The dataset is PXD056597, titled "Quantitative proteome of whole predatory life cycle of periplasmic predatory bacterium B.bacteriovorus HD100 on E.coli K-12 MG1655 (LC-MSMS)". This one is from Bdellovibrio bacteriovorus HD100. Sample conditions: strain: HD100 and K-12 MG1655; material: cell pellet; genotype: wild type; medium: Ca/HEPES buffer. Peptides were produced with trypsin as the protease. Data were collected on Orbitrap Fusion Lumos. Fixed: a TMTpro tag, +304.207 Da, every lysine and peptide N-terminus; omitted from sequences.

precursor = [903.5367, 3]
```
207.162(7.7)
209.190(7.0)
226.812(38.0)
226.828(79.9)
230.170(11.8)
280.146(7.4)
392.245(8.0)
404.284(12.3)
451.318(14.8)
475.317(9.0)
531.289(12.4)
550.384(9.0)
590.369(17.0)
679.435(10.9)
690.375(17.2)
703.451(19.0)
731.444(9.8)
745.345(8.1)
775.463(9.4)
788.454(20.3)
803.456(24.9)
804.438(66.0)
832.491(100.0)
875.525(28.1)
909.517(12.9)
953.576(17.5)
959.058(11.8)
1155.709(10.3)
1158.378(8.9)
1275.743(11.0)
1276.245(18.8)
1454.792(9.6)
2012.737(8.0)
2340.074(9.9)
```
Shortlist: {"EQQIPKQDIEVIEVK": "99%"}
Monoisotopic mass: 2707.5942 Da
Backbone bonds with an ion: 8 of 14
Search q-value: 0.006
Protein: DUF3108 domain-containing protein (Bd0042, Q6MRN3)
Neutral mass: 2707.588 Da
Labelled peaks:
```
207.162(7.7) "none"
209.190(7.0) "none"
226.812(38.0) "none"
226.828(79.9) "none"
230.170(11.8) "none"
280.146(7.4) "none"
392.245(8.0) "none"
404.284(12.3) "none"
451.318(14.8) "y(1)+"
475.317(9.0) "none"
531.289(12.4) "none"
550.384(9.0) "y(2)+"
590.369(17.0) "none"
679.435(10.9) "y(3)+"
690.375(17.2) "b(3)+"
703.451(19.0) "none"
731.444(9.8) "none"
745.345(8.1) "none"
775.463(9.4) "a(4)+"
788.454(20.3) "b(8)++"
803.456(24.9) "b(4)+"
804.438(66.0) "none"
832.491(100.0) "none"
875.525(28.1) "none"
909.517(12.9) "b(10)++"
953.576(17.5) "y(11)++"
959.058(11.8) "b(11)++"
1155.709(10.3) "none"
1158.378(8.9) "none"
1275.743(11.0) "none"
1276.245(18.8) "none"
1454.792(9.6) "none"
2012.737(8.0) "none"
2340.074(9.9) "none"
```